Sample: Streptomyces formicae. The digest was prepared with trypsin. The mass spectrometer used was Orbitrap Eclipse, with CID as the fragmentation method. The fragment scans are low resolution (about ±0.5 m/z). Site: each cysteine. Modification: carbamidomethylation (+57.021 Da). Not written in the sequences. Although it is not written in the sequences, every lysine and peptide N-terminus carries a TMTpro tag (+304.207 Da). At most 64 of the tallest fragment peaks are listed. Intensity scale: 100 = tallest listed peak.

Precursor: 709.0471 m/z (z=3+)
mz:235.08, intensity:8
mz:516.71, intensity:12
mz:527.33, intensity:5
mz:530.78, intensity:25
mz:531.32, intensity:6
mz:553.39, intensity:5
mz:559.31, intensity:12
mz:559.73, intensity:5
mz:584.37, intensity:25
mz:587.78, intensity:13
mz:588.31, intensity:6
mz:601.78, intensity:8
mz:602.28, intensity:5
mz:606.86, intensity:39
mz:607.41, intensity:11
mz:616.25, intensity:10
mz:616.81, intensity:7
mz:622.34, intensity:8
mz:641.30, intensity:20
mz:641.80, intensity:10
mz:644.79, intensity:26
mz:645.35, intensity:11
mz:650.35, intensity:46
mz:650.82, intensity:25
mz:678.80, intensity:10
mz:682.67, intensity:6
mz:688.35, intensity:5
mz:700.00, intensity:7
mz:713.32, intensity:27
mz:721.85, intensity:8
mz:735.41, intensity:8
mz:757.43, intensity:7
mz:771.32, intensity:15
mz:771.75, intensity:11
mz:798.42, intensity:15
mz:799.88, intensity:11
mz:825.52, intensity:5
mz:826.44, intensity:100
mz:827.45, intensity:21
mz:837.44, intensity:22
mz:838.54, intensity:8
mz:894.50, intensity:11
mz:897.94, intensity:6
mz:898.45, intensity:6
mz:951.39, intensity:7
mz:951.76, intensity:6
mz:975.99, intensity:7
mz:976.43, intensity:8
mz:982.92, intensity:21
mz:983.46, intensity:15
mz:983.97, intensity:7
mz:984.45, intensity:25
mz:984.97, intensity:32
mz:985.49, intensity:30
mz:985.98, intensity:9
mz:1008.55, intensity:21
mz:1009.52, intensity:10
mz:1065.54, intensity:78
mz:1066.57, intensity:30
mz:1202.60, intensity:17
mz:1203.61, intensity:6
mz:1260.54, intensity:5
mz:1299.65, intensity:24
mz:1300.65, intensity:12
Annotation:
527.33,y5
530.78,b6^2+
553.39,b2
559.31,b7^2+
584.37,y6
587.78,b8^2+
601.78,y14^2+
607.41,b9-18^2+
616.25,b9^2+
644.79,b10^2+
650.35,y15^2+
713.32,b3
721.85,b12^2+
771.32,b13^2+
798.42,a4
799.88,b14^2+
826.44,b4
827.45,b4 isotope
837.44,y9
838.54,y9 isotope
894.50,y10
897.94,b16^2+
951.39,y11
976.43,b18^2+
1008.55,y12
1009.52,y12 isotope
1065.54,y13
1066.57,y13 isotope
1202.60,y14
1203.61,y14 isotope
1299.65,y15
1300.65,y15 isotope
Candidate: TFCIPHGGGGPGVGPVGVR
Chance of being right: 99%
Elemental formula: C88[13C]7H150N26[15N]2O25S
Bonds covered: 14 of 18
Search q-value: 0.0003
Organism: Streptomyces formicae
Measured neutral mass: 2124.119 Da
Residues the ladder does not order: T1-F2, P11-G12, P15-V16, G17-V18